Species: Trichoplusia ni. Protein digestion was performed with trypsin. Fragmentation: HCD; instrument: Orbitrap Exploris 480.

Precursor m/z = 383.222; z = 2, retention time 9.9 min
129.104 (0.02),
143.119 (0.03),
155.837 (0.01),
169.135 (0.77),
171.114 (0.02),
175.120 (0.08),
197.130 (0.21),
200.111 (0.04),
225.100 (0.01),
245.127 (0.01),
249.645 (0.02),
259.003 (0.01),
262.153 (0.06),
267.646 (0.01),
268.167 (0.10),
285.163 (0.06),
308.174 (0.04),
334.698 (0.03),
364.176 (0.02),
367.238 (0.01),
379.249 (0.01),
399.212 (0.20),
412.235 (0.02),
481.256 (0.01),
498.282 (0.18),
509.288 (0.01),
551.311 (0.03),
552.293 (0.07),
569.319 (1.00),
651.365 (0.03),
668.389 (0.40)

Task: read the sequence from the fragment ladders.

The neutral mass calculated from the precursor m/z 383.222 and charge 2+ is 764.429 Da.

Series: y; read from: C-terminus; start: water plus a proton (19.018):
y1 175.120: +156.102 = R
y2 262.153: +87.033 = S
y3 399.212: +137.059 = H
y4 498.282: +99.070 = V
y5 569.319: +71.037 = A
y6 668.389: +99.070 = V
Last y ion to MH+: 97.05 = P

With a proton (1.007) as the starting point, the b ladder from the N-terminus reads:
b2 197.130: +196.123 = a gap, perhaps P + V
b3 268.167: +71.037 = A
b4 367.238: +99.071 = V
End of the b ladder to MH+ - H2O: 380.19 = a gap that this step does not resolve

So the match is PVAVHSR, and its mass works out to 764.429 Da.

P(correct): 99%
Interpreted peaks: {"y5": 569.319, "a2": 169.135, "y6": 668.389, "b2": 197.130, "y3": 399.212, "y4": 498.282, "b3": 268.167, "y1": 175.120, "y5-NH3": 552.293, "y2": 262.153, "y5^2": 285.163, "internal-AVH": 308.174, "internal-VA-CO": 143.119, "y6^2": 334.698, "y6-NH3": 651.365, "y5-H2O": 551.311, "y4^2": 249.645, "internal-VA": 171.114, "y2-NH3": 245.127, "internal-HS": 225.100, "b4": 367.238, "y4-NH3": 481.256}